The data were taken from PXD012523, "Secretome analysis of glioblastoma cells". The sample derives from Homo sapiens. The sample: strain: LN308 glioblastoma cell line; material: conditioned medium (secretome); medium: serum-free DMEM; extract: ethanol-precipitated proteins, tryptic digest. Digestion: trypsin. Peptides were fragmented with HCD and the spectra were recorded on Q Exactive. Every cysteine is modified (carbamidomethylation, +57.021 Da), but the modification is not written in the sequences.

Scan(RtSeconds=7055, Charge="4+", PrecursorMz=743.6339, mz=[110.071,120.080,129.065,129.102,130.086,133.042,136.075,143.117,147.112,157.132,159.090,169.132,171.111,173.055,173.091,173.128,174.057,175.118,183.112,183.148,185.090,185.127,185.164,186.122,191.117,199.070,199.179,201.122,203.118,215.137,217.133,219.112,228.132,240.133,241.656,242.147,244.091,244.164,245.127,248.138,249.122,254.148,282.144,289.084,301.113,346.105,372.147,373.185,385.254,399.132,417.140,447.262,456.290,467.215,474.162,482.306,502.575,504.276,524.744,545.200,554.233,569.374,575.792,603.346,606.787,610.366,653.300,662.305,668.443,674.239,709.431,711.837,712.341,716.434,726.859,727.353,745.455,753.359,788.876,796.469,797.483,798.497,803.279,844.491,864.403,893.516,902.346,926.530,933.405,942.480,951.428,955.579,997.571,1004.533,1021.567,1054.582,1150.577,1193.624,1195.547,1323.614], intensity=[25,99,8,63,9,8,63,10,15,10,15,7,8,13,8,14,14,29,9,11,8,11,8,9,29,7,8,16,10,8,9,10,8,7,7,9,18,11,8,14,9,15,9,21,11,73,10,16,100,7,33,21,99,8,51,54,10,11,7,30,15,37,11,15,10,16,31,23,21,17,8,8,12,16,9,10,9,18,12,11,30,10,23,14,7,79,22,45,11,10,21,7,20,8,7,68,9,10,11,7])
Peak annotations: y_1 at 175.118, y_3 at 385.254, y_4 at 482.306, y_4++ at 241.656, y_5 at 610.366, y_6 at 709.431, y_7 at 796.469, y_8 at 893.516, y_8++ at 447.262, y_9 at 1021.567, y_11 at 1193.624, b_5 at 554.233, b_6 at 653.300, b_8 at 864.403, b_9 at 951.428, b_10++ at 524.744, b_11 at 1195.547, b_12 at 1323.614, b_12++ at 662.305, b_13++ at 711.837, b_9-H2O++ at 467.215, b_14-H2O++ at 753.359, b_15-H2O++ at 788.876, a_2 at 203.118, int(LAG) at 242.147, int(GGE) at 244.091, int(GDQ) at 301.113, int(AGDQ) at 372.147, int(PFQ) at 373.185, imm. H at 110.071, imm. F at 120.080, b_13++ 13C at 712.341
Top hit: (+26)-FGGEHVPNSPFQVTALAGDQPSVQPPLR 70%
Neutral mass: 2970.506 Da